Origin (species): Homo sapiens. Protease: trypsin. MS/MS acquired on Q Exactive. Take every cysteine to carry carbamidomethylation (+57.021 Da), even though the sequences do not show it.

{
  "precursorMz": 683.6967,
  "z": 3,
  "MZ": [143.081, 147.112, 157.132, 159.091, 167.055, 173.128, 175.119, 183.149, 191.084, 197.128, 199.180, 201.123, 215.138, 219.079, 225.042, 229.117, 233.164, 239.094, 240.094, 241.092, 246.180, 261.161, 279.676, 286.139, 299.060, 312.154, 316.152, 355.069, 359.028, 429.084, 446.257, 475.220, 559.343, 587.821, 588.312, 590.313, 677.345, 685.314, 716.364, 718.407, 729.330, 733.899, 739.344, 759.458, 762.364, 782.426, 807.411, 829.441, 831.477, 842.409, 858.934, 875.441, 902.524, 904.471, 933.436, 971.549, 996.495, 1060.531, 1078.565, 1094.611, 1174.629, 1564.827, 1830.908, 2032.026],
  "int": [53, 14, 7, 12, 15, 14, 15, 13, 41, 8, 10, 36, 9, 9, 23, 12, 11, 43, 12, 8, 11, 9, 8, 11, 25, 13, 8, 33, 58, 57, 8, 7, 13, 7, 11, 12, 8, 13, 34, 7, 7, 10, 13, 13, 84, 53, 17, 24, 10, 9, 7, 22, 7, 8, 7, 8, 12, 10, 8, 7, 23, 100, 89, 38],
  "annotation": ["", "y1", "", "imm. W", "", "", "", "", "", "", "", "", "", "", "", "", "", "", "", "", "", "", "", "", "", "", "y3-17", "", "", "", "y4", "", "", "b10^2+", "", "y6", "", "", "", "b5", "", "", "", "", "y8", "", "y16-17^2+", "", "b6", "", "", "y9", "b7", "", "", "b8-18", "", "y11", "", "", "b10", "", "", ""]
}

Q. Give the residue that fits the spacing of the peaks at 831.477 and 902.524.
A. The gap amounts to 71.047; the matching residue is alanine (A) at residue mass 71.037.

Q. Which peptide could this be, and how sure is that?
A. YRVWLLASNALGDSGLADK
How sure: 0.99

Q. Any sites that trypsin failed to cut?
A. Cleavage was missed after R2, for a total of 1.

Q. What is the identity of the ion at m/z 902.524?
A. m/z 902.524 is due to b7, that is, the first 7 residues (YRVWLLA), charge 1+.

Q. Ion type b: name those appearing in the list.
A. b5, b6, b7 and b10.

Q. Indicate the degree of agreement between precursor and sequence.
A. -0.4 ppm, based on a calculated m/z of 683.6970.